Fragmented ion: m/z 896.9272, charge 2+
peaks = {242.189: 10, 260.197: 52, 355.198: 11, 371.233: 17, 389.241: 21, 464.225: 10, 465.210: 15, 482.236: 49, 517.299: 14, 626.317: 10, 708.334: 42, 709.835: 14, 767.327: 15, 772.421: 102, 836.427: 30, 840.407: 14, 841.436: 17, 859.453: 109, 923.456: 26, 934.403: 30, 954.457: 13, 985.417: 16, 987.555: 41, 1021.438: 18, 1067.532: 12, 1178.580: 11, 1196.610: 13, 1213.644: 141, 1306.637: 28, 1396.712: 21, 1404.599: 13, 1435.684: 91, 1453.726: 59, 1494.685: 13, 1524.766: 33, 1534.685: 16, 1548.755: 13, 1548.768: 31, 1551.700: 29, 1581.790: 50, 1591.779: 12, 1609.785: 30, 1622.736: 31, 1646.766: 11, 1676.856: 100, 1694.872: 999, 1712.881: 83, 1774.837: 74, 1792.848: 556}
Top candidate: LGAGGGS(+79.97)PEKSPSAQELK - 0.99
Monoisotopic mass: 1791.8404 Da | Mass error: -0.3 ppm | Cleavages seen: 10 of 17 | Source protein: E3 ubiquitin-protein ligase CHIP (STUB1, Q9UNE7) | Location: 13-30 | Observed mass: 1791.840 Da
Fragment assignments:
242.189: y2-H2O
260.197: y2
355.198: int. PEK
371.233: y3-H2O
389.241: y3
482.236: b7-H3PO4
517.299: y4
626.317: int. PEKSPS
708.334: b9-H3PO4
767.327: b16(2+)
772.421: y7
836.427: b10-H3PO4
841.436: y8-H2O
859.453: y8
923.456: b11-H3PO4
934.403: b10
987.555: y9
1021.438: b11
1178.580: b14-H3PO4
1196.610: y11-NH3
1213.644: y11
1306.637: b15-H3PO4
1396.712: y14-H3PO4
1435.684: b16-H3PO4
1453.726: y15-H3PO4
1494.685: y14
1524.766: y16-H3PO4
1534.685: y15-NH3
1548.768: b17-H3PO4
1551.700: y15
1581.790: y17-H3PO4
1622.736: y16
1792.848: p

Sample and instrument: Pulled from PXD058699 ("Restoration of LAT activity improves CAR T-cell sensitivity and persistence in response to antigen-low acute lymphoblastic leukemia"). The sample comes from Homo sapiens. SDS/TCEP lysis, SP3 digestion with Lys-C/trypsin, TiO2 then Fe-NTA phosphopeptide enrichment, high-pH C18 fractionation into 12 concatenated fractions; SILAC (light/medium/heavy) analysed on Q Exactive HF-X. Digest: trypsin. For these measurements the instrument was Q Exactive HF-X. Multiply charged fragments may be listed at their singly charged m/z, since the data were charge-deconvoluted.